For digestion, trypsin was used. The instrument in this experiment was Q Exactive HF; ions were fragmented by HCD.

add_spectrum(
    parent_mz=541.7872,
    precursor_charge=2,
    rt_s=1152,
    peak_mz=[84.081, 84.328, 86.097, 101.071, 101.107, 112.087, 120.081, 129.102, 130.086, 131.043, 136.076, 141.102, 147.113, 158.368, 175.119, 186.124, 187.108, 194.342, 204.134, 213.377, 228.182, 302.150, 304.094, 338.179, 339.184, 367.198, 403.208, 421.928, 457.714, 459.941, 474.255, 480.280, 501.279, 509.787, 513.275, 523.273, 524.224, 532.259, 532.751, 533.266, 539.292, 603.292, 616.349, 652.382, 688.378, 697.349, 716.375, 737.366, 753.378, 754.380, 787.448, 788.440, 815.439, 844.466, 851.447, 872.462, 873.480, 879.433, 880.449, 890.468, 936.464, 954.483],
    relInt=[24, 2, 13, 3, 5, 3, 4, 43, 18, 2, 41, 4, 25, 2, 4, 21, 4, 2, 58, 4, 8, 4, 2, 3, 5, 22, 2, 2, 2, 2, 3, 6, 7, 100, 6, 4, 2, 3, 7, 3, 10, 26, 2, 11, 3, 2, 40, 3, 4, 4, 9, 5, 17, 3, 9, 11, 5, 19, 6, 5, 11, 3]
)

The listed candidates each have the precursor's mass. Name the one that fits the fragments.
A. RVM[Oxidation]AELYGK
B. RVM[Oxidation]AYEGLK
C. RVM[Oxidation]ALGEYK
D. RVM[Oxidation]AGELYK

Option: A; peptide: RVM[Oxidation]AELYGK.

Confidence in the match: confident
Peak identities:
Imm-K-NH3	84.081
Imm-L/I	86.097
Imm-K	101.107
Imm-R-NH3	112.087
y1-H2O	129.102
y1-NH3	130.086
Imm-Y	136.076
y1	147.113
y2-H2O	186.124
y2-NH3	187.108
y2	204.134
a2	228.182
b5^2+	302.150
y3	367.198
b3	403.208
b4	474.255
y4	480.280
precursor-CH4SO^2+	509.787
precursor-NH3^2+	533.266
b5-CH4SO	539.292
b5	603.292
b6-CH4SO	652.382
a6	688.378
b6	716.375
b7-CH4SO	815.439
a7	851.447
b8-CH4SO	872.462
b7	879.433
b8	936.464